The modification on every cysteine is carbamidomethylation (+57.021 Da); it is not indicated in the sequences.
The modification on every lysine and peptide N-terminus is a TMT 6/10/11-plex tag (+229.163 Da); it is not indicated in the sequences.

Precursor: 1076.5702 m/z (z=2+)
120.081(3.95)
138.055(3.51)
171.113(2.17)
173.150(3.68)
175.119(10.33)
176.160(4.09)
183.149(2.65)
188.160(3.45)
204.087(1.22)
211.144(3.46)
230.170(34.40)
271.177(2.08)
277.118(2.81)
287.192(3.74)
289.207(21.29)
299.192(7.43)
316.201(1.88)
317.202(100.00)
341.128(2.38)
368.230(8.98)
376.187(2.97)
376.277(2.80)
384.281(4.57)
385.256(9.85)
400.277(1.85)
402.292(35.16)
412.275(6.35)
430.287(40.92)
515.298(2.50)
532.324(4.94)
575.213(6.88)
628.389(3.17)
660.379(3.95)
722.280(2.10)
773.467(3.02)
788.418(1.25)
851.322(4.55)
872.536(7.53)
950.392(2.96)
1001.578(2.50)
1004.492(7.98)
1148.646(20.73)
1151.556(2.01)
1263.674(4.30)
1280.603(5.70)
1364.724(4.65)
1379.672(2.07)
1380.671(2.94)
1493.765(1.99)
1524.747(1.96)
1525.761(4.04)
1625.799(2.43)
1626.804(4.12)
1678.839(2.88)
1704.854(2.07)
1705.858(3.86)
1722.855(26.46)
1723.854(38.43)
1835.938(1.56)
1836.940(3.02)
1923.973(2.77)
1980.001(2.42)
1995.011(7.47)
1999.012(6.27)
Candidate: SIPTCTDFEVIQFPLR
Confidence in the match: 99%
Alternatives: n/a
Calculated monoisotopic mass: 2151.1237 Da; Matched intensity: 85%; Cleavages seen: 14 of 15; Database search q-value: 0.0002; Protein match: SPARC-like protein 1 (SPARCL1, Q14515); Residues: 511-526; Taxon: Homo sapiens; Observed mass: 2151.126 Da; Residues whose order the peaks leave open: P14-L15
Matched peaks:
m/z 175.12: y1
m/z 385.26: y3
m/z 532.32: y4
m/z 660.38: y5
m/z 773.47: y6
m/z 872.54: y7
m/z 1001.58: y8
m/z 1148.65: y9
m/z 1263.67: y10
m/z 1364.72: y11
m/z 1524.75: y12
m/z 1625.80: y13
m/z 1722.86: y14
m/z 1835.94: y15
m/z 317.20: b1
m/z 430.29: b2
m/z 628.39: b4
m/z 788.42: b5
m/z 1004.49: b7
m/z 1151.56: b8
m/z 1280.60: b9
m/z 1379.67: b10
m/z 271.18: y2-NH3
m/z 368.23: y3-NH3
m/z 515.30: y4-NH3
m/z 1704.85: y14-H2O
m/z 412.28: b2-H2O
m/z 289.21: a1
m/z 402.29: a2
m/z 183.15: IP-CO internal
m/z 211.14: IP internal
m/z 277.12: FE internal
m/z 376.19: FEV internal
m/z 575.21: PTCTD internal
m/z 722.28: PTCTDF internal
m/z 120.08: imm. F
m/z 230.17: intact tag
m/z 1380.67: b10 iso1
m/z 1626.80: y13 iso1
m/z 1705.86: y14-H2O iso1
m/z 1723.85: y14 iso1
m/z 1836.94: y15 iso1

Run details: Source organism: Homo sapiens. The sample: material: lung tissue; clinical group: never-smoker lung adenocarcinoma without EGFR or ALK alteration; extract: tryptic peptides, high-pH reversed-phase fraction, global proteome; fraction: 3. The sample was digested using trypsin. Precursors were fragmented using HCD; instrument: Q Exactive.